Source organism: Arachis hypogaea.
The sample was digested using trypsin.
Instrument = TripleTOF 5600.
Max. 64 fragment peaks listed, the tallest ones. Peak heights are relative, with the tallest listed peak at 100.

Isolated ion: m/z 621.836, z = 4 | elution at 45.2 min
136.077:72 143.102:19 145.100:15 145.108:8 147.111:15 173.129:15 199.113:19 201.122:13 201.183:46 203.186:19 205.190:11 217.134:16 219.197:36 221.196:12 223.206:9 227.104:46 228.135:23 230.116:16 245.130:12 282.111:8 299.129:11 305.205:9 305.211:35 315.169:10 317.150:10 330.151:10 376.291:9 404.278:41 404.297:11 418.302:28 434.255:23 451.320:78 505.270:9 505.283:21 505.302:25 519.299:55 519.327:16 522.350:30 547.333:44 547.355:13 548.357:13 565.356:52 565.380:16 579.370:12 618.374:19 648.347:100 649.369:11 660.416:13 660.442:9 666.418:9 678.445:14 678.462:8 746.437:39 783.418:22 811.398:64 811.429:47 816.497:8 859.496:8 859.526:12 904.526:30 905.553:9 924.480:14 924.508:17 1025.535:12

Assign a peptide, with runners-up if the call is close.
(+304.21)-VDEYITQSLNLPEINK(+304.21)
Probability correct: 0.99

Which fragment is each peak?
451.320 y(1); 565.356 y(2); 678.445 y(3); 904.526 y(5); 404.278 b(1); 519.299 b(2); 648.347 b(3); 811.429 b(4); 924.508 b(5); 1025.535 b(6); 376.291 a(1); 783.418 a(4); 136.077 Imm-Y; 305.211 intact tag

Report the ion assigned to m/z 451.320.
The m/z 451.320 peak is y(1), meaning the last residue (K), charge 1+.

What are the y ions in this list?
y1, y2, y3 and y5.

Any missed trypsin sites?
None present.